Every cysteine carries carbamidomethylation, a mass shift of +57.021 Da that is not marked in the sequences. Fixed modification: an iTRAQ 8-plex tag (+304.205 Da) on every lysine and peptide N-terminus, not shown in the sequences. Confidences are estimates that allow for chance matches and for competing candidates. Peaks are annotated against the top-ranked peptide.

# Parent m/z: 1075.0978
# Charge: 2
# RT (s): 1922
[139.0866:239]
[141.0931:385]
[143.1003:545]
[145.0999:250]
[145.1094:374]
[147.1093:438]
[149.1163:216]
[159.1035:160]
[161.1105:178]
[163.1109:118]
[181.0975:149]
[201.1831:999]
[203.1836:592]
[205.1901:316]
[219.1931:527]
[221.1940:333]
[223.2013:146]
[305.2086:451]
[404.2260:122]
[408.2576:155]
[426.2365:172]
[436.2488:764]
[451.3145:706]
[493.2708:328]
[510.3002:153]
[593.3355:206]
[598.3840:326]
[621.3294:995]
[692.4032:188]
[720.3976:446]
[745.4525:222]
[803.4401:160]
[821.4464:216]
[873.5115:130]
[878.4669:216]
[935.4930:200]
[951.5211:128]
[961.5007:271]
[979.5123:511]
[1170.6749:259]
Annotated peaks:
621.33,b3
436.25,b1
451.31,y1
979.51,b7
305.21,intact tag
720.40,b4
493.27,b2
598.38,y2
961.50,b7-H2O
1170.67,y7
745.45,y3
821.45,b5
878.47,b6
593.34,a3
692.40,a4
803.44,b5-H2O
408.26,a1
873.51,y4
951.52,a7
Top candidate: MGQVTGTPTVQFFK - high
Modifications: only the fixed ones | Formula: C84[13C]14H157N23[15N]2O26S | Calculated monoisotopic mass: 2148.1863 Da | Intensity explained: 50% | Cleavages seen: 11 of 13 | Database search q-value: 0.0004 | Taxon: Microcystis aeruginosa | Observed mass: 2148.181 Da | Order taken from the database: P8-V10

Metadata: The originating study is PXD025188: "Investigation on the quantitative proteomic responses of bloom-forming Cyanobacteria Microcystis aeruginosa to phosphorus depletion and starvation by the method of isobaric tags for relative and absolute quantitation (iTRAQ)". Origin (species): Microcystis aeruginosa. Sample details: strain: FACHB-905; material: cells; medium: BG-11 with varied phosphorus; time: 7 days; mixed conditions: phosphorus 5.4 mg/L (2 replicates), 0.054 mg/L (3 replicates), 0 mg/L (3 replicates); fraction: SCX fraction 5. Proteins were proteolysed with trypsin. Spectra were acquired by HCD fragmentation; the instrument was Q Exactive HF.